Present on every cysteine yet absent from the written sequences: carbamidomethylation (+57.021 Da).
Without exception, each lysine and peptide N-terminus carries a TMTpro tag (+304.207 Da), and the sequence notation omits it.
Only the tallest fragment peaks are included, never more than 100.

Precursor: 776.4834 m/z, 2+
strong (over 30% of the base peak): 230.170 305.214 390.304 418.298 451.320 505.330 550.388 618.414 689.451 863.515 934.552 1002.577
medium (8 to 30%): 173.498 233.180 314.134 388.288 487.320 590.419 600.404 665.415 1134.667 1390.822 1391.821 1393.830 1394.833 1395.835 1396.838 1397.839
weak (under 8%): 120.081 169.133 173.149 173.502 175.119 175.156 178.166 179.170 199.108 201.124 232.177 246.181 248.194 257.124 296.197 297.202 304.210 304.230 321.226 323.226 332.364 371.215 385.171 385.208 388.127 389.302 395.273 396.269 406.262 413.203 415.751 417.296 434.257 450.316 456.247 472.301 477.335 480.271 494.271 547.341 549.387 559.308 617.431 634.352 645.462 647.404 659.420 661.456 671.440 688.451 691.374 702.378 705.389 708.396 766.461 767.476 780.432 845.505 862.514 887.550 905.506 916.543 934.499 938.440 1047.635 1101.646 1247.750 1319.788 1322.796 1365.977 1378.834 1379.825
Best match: LSLAPTDVK [very high, 99%]
Modified residues: only the fixed ones; Molecular formula: C58[13C]14H124N12[15N]4O20; Monoisotopic mass: 1550.9529 Da; Precursor error: -0.4 ppm; Share of listed intensity explained: 71%; Bond coverage: 8 of 8; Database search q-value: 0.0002; Neutral mass: 1550.952 Da; Order not shown by the fragments: none
Assignments: 199.11 is PT internal, 201.12 is SL internal, 305.21 is whole tag, 314.13 is PTD internal, 385.17 is APTD internal, 390.30 is a1, 413.20 is PTDV internal, 418.30 is b1, 451.32 is y1, 477.34 is a2, 487.32 is b2-H2O, 505.33 is b2, 550.39 is y2, 590.42 is a3, 600.40 is b3-H2O, 618.41 is b3, 647.40 is y3-H2O, 661.46 is a4, 665.42 is y3, 671.44 is b4-H2O, 689.45 is b4, 766.46 is y4, 767.48 is precursor-H2O 2+, 845.51 is y5-H2O, 863.52 is y5, 887.55 is b6, 916.54 is y6-H2O, 934.55 is y6, 1002.58 is b7, 1047.64 is y7, 1101.65 is b8, 1134.67 is y8

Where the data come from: Organism: Rattus norvegicus. Protein cleavage by trypsin. Data were collected with HCD fragmentation on Orbitrap Fusion.